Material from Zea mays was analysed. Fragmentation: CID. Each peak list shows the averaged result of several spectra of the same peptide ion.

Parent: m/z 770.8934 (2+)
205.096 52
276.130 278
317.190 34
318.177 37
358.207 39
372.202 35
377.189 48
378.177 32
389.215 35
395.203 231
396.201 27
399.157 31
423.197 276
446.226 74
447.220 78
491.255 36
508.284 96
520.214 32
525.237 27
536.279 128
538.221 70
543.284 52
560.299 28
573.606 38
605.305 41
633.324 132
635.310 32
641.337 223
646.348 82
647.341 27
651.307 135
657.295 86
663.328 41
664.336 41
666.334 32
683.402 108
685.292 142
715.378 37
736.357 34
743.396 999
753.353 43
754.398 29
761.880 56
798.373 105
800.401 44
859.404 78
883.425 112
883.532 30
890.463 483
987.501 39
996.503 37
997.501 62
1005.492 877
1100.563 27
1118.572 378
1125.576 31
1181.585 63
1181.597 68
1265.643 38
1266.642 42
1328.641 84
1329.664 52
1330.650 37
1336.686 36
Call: GFAFIDFPTVEAAR
P(correct): 99%
Modifications: none; Formula: C73H105N17O20; Calculated monoisotopic mass: 1539.7722 Da; Share of listed intensity explained: 69%; Cleavages seen: 9 of 13; Order not fixed by the main ion series: G1-F2, T9-V10, A12-R14
Marked peaks: b2 (205.096), b3 (276.130), y3 (317.190), y7++ (372.202), a4 (395.203), a4 iso1 (396.201), b4 (423.197), y4 (446.226), int(AFID) (447.220), a5 (508.284), b5 (536.279), y11++ (633.324), y6 (646.348), y6 iso1 (647.341), b6 (651.307), y7 (743.396), precursor-H2O++ (761.880), b7 (798.373), y8 (890.463), y9 (1005.492), y10-H2O (1100.563), y10 (1118.572), y11 (1265.643), y11 iso1 (1266.642), y12 (1336.686)